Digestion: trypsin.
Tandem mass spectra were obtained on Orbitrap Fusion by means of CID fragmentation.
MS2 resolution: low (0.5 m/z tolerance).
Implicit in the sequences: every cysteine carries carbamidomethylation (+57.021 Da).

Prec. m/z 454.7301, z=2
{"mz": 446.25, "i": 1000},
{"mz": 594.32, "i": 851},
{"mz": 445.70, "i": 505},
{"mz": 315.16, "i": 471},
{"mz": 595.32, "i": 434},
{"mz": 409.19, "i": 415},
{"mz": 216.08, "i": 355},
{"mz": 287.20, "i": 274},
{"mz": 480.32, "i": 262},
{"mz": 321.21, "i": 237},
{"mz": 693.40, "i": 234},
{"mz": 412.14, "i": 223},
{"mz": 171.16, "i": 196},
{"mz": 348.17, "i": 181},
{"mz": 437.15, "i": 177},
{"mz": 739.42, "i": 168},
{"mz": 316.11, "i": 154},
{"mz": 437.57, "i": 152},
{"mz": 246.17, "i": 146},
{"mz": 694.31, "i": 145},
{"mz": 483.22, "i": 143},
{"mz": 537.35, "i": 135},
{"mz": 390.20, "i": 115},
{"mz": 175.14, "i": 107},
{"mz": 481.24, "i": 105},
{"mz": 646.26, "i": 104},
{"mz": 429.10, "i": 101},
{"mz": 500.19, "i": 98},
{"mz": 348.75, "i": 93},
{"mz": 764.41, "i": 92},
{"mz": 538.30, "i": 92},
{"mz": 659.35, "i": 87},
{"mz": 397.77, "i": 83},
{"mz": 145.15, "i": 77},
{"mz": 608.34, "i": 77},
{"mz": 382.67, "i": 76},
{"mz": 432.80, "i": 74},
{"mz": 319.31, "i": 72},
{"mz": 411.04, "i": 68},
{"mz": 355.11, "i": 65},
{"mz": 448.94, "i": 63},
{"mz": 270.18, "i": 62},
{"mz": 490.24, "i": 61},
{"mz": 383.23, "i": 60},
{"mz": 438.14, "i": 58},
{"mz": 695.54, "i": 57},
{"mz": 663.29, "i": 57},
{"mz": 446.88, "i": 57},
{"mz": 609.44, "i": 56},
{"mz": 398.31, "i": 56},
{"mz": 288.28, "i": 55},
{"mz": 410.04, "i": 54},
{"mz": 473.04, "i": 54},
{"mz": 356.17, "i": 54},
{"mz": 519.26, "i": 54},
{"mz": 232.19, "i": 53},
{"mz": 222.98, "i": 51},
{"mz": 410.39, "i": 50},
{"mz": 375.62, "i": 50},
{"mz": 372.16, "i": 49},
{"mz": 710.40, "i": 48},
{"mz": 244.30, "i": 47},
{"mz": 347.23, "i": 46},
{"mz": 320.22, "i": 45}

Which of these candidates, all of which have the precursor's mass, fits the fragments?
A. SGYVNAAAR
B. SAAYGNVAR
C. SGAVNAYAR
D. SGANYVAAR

C

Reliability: 0.99
Interpreted peaks:
| m/z | ion |
|---|---|
| 594.32 | y5 |
| 445.70 | precursor-H2O²⁺ |
| 315.16 | b4 |
| 595.32 | y5 isotope |
| 409.19 | y3 |
| 216.08 | b3 |
| 287.20 | a4 |
| 480.32 | y4 |
| 693.40 | y6 |
| 412.14 | b5-NH3 |
| 246.17 | y2 |
| 483.22 | b6-NH3 |
| 175.14 | y1 |
| 481.24 | y4 isotope |
| 646.26 | b7-NH3 |
| 429.10 | b5 |
| 500.19 | b6 |
| 764.41 | y7 |
| 145.15 | b2 |
| 663.29 | b7 |
| 410.04 | y3 isotope |
| 347.23 | y6²⁺ |